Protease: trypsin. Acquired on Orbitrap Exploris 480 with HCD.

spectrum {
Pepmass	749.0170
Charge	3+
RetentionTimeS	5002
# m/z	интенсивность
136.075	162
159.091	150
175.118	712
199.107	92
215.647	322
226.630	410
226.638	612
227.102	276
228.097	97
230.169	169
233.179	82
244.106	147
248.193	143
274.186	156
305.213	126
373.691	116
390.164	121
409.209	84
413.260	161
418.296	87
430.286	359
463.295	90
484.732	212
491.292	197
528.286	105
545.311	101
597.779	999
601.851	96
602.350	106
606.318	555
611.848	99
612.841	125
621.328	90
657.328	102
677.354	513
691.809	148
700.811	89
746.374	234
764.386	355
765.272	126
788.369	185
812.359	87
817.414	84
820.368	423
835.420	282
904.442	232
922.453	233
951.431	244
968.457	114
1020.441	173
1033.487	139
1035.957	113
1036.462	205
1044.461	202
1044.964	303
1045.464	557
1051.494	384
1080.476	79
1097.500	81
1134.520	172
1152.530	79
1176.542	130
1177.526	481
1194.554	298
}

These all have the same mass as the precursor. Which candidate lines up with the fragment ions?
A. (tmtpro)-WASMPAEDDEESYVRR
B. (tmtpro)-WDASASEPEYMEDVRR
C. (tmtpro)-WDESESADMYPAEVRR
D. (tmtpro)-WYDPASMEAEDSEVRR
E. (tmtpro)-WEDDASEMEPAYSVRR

B, namely (tmtpro)-WDASASEPEYMEDVRR.

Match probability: 99%
Ion assignments: imm. Y 136.075; imm. W 159.091; y1 175.118; internal EP-CO 199.107; y3^2 215.647; internal EP 227.102; cleaved tag 305.213; internal PEY 390.164; y3-NH3 413.260; y3 430.286; a1 463.295; y7^2 484.732; b1 491.292; y4-NH3 528.286; y4 545.311; y9^2 597.779; b2 606.318; y5-NH3 657.328; b3 677.354; b4-H2O 746.374; b4 764.386; internal PEYMED 765.272; y6-NH3 788.369; b5-H2O 817.414; y14^2 820.368; b5 835.420; b6-H2O 904.442; b6 922.453; y7-NH3 951.431; y7 968.457; b7-H2O 1033.487; b7 1051.494; y8-NH3 1080.476; y8 1097.500; y9-H2O 1176.542; y9-NH3 1177.526; y9 1194.554